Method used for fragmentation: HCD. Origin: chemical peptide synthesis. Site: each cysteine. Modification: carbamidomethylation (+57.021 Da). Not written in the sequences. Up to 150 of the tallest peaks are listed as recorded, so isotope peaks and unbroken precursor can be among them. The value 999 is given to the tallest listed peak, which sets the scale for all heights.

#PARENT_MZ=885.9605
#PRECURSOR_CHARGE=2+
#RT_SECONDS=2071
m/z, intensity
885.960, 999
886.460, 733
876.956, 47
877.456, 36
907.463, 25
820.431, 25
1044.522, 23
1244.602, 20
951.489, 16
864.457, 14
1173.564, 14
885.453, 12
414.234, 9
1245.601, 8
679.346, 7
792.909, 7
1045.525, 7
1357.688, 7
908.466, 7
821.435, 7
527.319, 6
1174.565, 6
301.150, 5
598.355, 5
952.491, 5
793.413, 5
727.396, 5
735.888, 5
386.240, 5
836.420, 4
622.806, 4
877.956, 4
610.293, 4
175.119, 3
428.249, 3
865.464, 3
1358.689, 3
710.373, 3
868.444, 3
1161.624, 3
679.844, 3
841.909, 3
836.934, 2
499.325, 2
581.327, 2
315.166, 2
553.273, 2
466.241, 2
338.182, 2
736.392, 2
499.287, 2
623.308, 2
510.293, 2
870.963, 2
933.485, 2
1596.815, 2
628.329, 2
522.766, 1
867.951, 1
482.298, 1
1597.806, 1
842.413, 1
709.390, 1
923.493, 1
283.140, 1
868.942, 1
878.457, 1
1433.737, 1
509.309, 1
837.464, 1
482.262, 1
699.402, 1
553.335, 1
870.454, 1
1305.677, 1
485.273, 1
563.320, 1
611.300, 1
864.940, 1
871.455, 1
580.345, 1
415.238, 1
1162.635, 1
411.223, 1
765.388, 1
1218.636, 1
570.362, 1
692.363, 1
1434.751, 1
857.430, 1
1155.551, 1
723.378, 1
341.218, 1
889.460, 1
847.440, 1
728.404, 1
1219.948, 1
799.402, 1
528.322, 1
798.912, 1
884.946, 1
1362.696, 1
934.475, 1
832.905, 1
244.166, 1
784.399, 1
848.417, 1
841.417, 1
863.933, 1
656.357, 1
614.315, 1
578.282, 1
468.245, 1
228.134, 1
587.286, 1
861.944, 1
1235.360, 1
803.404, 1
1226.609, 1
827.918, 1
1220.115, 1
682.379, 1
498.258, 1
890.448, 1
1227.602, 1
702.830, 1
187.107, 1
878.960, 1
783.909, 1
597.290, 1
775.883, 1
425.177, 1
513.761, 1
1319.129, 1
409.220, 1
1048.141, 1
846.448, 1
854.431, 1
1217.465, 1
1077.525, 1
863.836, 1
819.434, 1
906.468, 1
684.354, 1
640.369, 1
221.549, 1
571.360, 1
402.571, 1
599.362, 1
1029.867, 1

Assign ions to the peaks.
885.960 [precursor 2+]; 886.460 [precursor 2+ isotope]; 876.956 [precursor-H2O 2+]; 877.456 [precursor-H2O 2+ isotope]; 907.463 [y9]; 820.431 [y8]; 1044.522 [y10]; 1244.602 [y12]; 951.489 [b9]; 864.457 [b8]; 1173.564 [y11]; 414.234 [b4]; 1245.601 [y12 isotope]; 679.346 [y13 2+]; 792.909 [y15 2+]; 1045.525 [y10 isotope]; 1357.688 [y13]; 908.466 [y9 isotope]; 821.435 [y8 isotope]; 527.319 [b5]; 1174.565 [y11 isotope]; 301.150 [b3]; 598.355 [b6]; 952.491 [b9 isotope]; 793.413 [y15 2+ isotope]; 727.396 [b7]; 735.888 [y14 2+]; 386.240 [a4]; 836.420 [y16 2+]; 622.806 [y12 2+]; 877.956 [precursor-H2O 2+ 2nd isotope]; 610.293 [y6]; 175.119 [y1]; 428.249 [int(SNLL)]; 865.464 [b8 isotope]; 1358.689 [y13 isotope]; 710.373 [b7-NH3]; 1161.624 [b11]; 679.844 [y13 2+ isotope]; 499.325 [a5]; 315.166 [int(SNL)]; 553.273 [y5]; 466.241 [y4]; 338.182 [y2]; 736.392 [y14 2+ isotope]; 623.308 [y12 2+ isotope]; 510.293 [b5-NH3]; 933.485 [b9-H2O]; 522.766 [y10 2+]; 709.390 [b7-H2O]; 923.493 [a9]; 283.140 [b3-H2O]; 878.457 [precursor-H2O 2+ 3rd isotope]; 1433.737 [b15]; 509.309 [b5-H2O]; 699.402 [a7]; 1305.677 [b13]; 611.300 [y6 isotope]; 580.345 [b6-H2O]; 415.238 [b4 isotope]; 1162.635 [b11 isotope]; 1218.636 [b12]; 570.362 [a6]; 1434.751 [b15 isotope]; 1155.551 [y11-H2O]; 723.378 [y7]; 341.218 [int(NLL)]; 889.460 [y9-H2O]; 728.404 [b7 isotope]; 528.322 [b5 isotope]; 798.912 [b16 2+]; 1362.696 [b14]; 784.399 [y15-NH3 2+]; 578.282 [y11-H2O 2+]; 228.134 [int(NL)]; 587.286 [y11 2+]; 803.404 [y8-NH3]; 827.918 [y16-NH3 2+]; 187.107 [b2]; 783.909 [y15-H2O 2+]; 425.177 [int(AEHS)]; 513.761 [y10-H2O 2+]; 409.220 [y3]; 846.448 [b8-H2O]; 571.360 [a6 isotope]; 599.362 [b6 isotope]

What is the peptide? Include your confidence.
#1 VSNLLAEHSPLGSGAYR 99%